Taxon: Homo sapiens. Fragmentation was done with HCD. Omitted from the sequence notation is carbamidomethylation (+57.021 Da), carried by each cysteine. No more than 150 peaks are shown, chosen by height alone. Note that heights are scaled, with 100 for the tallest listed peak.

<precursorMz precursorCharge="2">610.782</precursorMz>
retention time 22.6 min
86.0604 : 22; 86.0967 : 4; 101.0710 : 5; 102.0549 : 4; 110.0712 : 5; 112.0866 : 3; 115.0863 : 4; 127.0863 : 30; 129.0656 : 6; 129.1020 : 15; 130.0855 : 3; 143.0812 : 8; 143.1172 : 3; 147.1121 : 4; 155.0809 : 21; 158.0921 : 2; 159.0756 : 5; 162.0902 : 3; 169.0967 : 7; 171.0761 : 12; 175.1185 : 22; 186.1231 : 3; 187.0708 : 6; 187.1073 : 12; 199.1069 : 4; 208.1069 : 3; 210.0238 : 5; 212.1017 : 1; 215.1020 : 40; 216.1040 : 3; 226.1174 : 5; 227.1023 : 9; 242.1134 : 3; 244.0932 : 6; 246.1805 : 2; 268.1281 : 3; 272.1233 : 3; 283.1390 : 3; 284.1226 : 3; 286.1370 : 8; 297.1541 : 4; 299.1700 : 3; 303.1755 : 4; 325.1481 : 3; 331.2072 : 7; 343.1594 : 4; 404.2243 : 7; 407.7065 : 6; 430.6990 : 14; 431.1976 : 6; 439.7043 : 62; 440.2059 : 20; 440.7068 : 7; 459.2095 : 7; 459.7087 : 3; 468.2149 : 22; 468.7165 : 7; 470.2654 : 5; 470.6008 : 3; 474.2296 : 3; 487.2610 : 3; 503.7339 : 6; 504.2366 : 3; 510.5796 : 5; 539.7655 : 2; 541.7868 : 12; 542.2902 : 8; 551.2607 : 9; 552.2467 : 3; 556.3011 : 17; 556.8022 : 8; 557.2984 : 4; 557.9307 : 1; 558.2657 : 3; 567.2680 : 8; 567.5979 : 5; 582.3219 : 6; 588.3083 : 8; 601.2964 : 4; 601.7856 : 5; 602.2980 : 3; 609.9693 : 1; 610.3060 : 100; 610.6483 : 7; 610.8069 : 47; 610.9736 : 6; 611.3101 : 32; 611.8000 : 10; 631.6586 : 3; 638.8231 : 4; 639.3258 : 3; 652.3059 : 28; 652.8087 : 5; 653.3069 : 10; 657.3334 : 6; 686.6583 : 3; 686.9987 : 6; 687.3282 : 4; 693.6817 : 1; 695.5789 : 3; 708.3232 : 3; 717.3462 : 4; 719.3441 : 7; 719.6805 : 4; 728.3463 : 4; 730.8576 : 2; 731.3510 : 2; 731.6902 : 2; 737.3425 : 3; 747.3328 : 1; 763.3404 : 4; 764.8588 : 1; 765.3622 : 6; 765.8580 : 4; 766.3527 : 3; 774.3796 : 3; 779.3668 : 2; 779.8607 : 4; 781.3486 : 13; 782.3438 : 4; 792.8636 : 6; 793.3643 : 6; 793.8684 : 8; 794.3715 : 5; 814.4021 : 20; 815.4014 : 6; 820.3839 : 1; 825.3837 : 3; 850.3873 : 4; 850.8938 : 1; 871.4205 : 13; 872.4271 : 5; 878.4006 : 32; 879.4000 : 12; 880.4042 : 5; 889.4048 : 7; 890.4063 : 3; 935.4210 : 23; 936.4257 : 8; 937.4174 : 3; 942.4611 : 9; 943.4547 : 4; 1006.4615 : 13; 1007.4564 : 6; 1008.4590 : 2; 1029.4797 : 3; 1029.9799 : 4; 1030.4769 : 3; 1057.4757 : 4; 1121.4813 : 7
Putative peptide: VDAGPETM(ox)TQR (firm)
Modifications: oxidation on M8
Calculated monoisotopic mass: 1219.5503 Da
Backbone bonds with an ion: 10 of 10
Protein: Adenylate kinase isoenzyme 1 (AK1, P00568)
Neutral mass: 1219.549 Da
Annotation:
imm(Q)	101.07
imm(E)	102.05
imm(R-NH3)	112.09
GP-CO internal	127.09
AG internal	129.07
GP internal	155.08
y1-NH3+	158.09
DA-CO internal	159.08
y1+	175.12
DA internal	187.07
a2+	187.11
PE-CO internal	199.11
b2+	215.10
b2+ iso1	216.10
AGP internal	226.12
PE internal	227.10
DAG internal	244.09
b3-H2O+	268.13
GPE internal	284.12
b3+	286.14
y2+	303.18
b4-H2O+	325.15
b4+	343.16
y3+	404.22
y7-CH4SO++	407.71
y7-H2O++	430.70
y7-H2O++ iso1	431.20
y7++	439.70
y7++ iso1	440.21
y7++ iso2	440.71
y8-H2O++	459.21
y8-H2O++ iso1	459.71
y8++	468.21
y8++ iso1	468.72
y4-CH4SO+	487.26
y9++	503.73
y9++ iso1	504.24
y4+	551.26
y10-H2O++	552.25
y5-CH4SO+	588.31
y5+	652.31
y5+ iso1	653.31
y6-CH4SO+	717.35
y6-H2O+	763.34
y6+	781.35
y7-CH4SO+	814.40
y7-CH4SO+ iso1	815.40
y8-CH4SO+	871.42
y8-CH4SO+ iso1	872.43
y7+	878.40
y7+ iso1	879.40
y7+ iso2	880.40
y8+	935.42
y8+ iso1	936.43
y9-CH4SO+	942.46
y9+	1006.46
y9+ iso1	1007.46
y9+ iso2	1008.46
y10+	1121.48